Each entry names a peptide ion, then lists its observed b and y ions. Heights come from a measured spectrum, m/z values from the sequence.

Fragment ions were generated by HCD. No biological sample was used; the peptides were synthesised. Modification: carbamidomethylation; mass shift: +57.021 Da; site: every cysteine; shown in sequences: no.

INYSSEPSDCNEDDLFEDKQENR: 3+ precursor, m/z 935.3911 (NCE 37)
1. peak_mz 175.119 | rel_int 17 | assignment y1
2. peak_mz 228.134 | rel_int 100 | assignment b2
3. peak_mz 289.162 | rel_int 39 | assignment y2
4. peak_mz 391.198 | rel_int 15 | assignment b3
5. peak_mz 395.196 | rel_int 3 | assignment y6++
6. peak_mz 418.204 | rel_int 25 | assignment y3
7. peak_mz 478.230 | rel_int 2 | assignment b4
8. peak_mz 533.252 | rel_int 5 | assignment y8++
9. peak_mz 546.263 | rel_int 36 | assignment y4
10. peak_mz 589.794 | rel_int 5 | assignment y9++
11. peak_mz 647.307 | rel_int 3 | assignment y10++
12. peak_mz 674.358 | rel_int 74 | assignment y5
13. peak_mz 694.304 | rel_int 2 | assignment b6
14. peak_mz 769.342 | rel_int 2 | assignment y12++
15. peak_mz 789.385 | rel_int 43 | assignment y6
16. peak_mz 826.363 | rel_int 6 | assignment y13++
17. peak_mz 906.379 | rel_int 8 | assignment y14++
18. peak_mz 918.428 | rel_int 40 | assignment y7
19. peak_mz 963.892 | rel_int 7 | assignment y15++
20. peak_mz 1007.408 | rel_int 6 | assignment y16++
21. peak_mz 1055.935 | rel_int 30 | assignment y17++
22. peak_mz 1065.496 | rel_int 51 | assignment y8
23. peak_mz 1178.580 | rel_int 36 | assignment y9
24. peak_mz 1293.607 | rel_int 22 | assignment y10
25. peak_mz 1408.634 | rel_int 18 | assignment y11
26. peak_mz 1537.677 | rel_int 9 | assignment y12
27. peak_mz 1651.719 | rel_int 7 | assignment y13
28. peak_mz 1811.750 | rel_int 3 | assignment y14

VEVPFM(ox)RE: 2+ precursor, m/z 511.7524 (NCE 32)
1. peak_mz 229.118 | rel_int 96 | assignment b2
2. peak_mz 328.187 | rel_int 4 | assignment b3
3. peak_mz 348.163 | rel_int 37 | assignment y5++
4. peak_mz 397.697 | rel_int 4 | assignment y6++
5. peak_mz 451.197 | rel_int 2 | assignment y3
6. peak_mz 598.265 | rel_int 12 | assignment y4
7. peak_mz 695.318 | rel_int 100 | assignment y5
8. peak_mz 794.387 | rel_int 26 | assignment y6
9. peak_mz 923.429 | rel_int 6 | assignment y7

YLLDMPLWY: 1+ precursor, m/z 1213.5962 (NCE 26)
1. peak_mz 277.155 | rel_int 6 | assignment b2
2. peak_mz 368.160 | rel_int 33 | assignment y2
3. peak_mz 505.266 | rel_int 13 | assignment b4
4. peak_mz 578.297 | rel_int 100 | assignment y4
5. peak_mz 636.306 | rel_int 17 | assignment b5
6. peak_mz 709.338 | rel_int 16 | assignment y5
7. peak_mz 733.359 | rel_int 10 | assignment b6
8. peak_mz 846.443 | rel_int 13 | assignment b7
9. peak_mz 937.449 | rel_int 3 | assignment y7
10. peak_mz 1032.522 | rel_int 25 | assignment b8

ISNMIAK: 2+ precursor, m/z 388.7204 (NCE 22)
1. peak_mz 147.113 | rel_int 3 | assignment y1
2. peak_mz 201.123 | rel_int 11 | assignment b2
3. peak_mz 218.150 | rel_int 5 | assignment y2
4. peak_mz 288.662 | rel_int 3 | assignment y5++
5. peak_mz 315.166 | rel_int 1 | assignment b3
6. peak_mz 331.234 | rel_int 4 | assignment y3
7. peak_mz 446.207 | rel_int 3 | assignment b4
8. peak_mz 462.274 | rel_int 4 | assignment y4
9. peak_mz 559.291 | rel_int 2 | assignment b5
10. peak_mz 576.317 | rel_int 34 | assignment y5
11. peak_mz 663.349 | rel_int 100 | assignment y6